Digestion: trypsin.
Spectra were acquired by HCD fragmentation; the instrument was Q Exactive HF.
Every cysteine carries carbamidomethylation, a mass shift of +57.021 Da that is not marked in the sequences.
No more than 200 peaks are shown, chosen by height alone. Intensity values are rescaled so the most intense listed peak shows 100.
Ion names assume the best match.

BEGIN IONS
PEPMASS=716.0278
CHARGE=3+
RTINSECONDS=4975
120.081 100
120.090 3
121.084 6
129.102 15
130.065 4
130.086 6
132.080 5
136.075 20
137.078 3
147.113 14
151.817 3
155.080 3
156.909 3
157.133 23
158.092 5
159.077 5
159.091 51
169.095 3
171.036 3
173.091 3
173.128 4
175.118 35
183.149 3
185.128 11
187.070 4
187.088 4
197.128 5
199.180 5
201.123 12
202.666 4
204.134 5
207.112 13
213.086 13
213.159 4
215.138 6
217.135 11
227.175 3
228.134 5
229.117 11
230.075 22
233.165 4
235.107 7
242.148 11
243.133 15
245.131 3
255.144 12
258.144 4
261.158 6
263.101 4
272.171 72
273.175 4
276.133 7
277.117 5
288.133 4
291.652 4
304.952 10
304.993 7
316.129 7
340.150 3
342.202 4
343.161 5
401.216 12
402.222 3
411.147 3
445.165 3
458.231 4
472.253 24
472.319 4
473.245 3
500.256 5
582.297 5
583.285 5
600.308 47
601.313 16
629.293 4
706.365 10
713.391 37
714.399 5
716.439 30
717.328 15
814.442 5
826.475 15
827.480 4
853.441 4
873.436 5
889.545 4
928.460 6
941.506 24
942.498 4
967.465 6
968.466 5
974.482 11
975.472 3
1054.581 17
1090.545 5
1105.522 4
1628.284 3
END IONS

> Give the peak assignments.
175.118 = y1 +R; 272.171 = y2 +P; 401.216 = y3 +E; 472.253 = y4 +A; 600.308 = y5 +Q; 713.391 = y6 +L; 826.475 = y7 +L; 941.506 = y8 +D; 1054.581 = y9 +L; 185.128 = b2 +AL; 500.256 = b4 +WE; 629.293 = b5 +E; 158.092 = y1-NH3; 255.144 = y2-NH3; 582.297 = y5-H2O; 583.285 = y5-NH3; 291.652 = y5-H2O++; 157.133 = a2; 199.180 = internal LL-CO; 201.123 = internal LD-CO; 207.112 = internal SF-CO; 227.175 = internal LL; 229.117 = internal LD; 235.107 = internal SF; 242.148 = internal QL; 276.133 = internal FQ; 288.133 = internal WE-CO; 316.129 = internal WE; 342.202 = internal LDL; 120.081 = Imm-F; 159.091 = Imm-W; 121.084 = Imm-F isotope; 273.175 = y2 isotope; 402.222 = y3 isotope; 601.313 = y5 isotope; 714.399 = y6 isotope; 827.480 = y7 isotope

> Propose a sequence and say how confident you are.
ALWEETSFQLDLLQAEPR
Conf.: very high